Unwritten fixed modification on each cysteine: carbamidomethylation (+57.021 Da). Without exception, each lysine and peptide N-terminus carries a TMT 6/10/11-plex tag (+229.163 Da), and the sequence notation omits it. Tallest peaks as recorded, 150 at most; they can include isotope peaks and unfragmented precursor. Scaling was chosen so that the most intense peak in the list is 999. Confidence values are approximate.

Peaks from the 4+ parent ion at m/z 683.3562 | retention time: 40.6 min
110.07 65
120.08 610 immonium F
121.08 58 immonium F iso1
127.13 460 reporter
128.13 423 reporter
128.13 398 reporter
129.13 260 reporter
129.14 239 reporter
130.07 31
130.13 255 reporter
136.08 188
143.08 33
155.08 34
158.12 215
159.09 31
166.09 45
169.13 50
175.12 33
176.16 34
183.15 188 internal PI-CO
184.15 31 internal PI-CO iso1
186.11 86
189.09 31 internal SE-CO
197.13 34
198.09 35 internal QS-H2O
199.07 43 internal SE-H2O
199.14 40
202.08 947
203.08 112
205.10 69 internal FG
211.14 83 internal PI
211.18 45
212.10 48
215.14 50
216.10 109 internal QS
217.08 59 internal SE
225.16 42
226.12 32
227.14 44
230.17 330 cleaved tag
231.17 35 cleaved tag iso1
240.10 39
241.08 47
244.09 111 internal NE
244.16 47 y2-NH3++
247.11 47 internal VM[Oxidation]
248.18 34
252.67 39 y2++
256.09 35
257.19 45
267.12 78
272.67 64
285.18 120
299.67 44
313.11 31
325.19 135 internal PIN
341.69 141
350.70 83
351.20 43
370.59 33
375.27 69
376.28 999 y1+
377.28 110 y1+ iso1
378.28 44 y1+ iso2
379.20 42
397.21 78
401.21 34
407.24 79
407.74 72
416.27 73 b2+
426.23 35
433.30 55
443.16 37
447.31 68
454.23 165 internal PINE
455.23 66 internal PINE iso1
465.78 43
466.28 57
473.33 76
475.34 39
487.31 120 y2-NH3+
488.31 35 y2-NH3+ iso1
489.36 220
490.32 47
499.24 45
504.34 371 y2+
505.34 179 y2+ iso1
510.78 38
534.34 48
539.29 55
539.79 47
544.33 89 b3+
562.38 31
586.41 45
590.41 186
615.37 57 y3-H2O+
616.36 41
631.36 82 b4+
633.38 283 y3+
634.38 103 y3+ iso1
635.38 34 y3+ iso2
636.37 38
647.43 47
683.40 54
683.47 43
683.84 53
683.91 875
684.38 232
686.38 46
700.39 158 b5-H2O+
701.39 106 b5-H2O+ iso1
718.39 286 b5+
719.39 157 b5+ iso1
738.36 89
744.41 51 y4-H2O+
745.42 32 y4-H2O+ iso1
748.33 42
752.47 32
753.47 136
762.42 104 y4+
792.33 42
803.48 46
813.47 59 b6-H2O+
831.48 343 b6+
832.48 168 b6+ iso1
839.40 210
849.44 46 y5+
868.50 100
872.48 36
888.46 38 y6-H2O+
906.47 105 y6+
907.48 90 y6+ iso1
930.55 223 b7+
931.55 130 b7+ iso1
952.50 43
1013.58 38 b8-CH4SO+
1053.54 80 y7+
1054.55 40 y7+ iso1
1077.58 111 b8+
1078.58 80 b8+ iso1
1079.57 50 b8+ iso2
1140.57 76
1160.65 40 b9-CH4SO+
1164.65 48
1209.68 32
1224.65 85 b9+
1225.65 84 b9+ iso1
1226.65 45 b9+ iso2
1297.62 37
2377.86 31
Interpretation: SVQSSLVM[Oxidation]FPINEFGSEEQK (prob. 99%)
Molecular formula: C115[13C]8H194N26[15N]2O39S
Mass error: -1.1 ppm
Explained intensity: 58%
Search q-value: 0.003
Cleavage: one end was not made by the enzyme
Order not shown by the fragments: S1-V2, P10-E13

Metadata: The sample analysed here came from Chryseobacterium sp. P567. The sample: strain: WX1; material: cells; time: 24 h; medium: doxycycline degradation medium. Proteolysis was carried out with trypsin. Acquisition details: instrument Orbitrap Exploris 480, fragmentation HCD.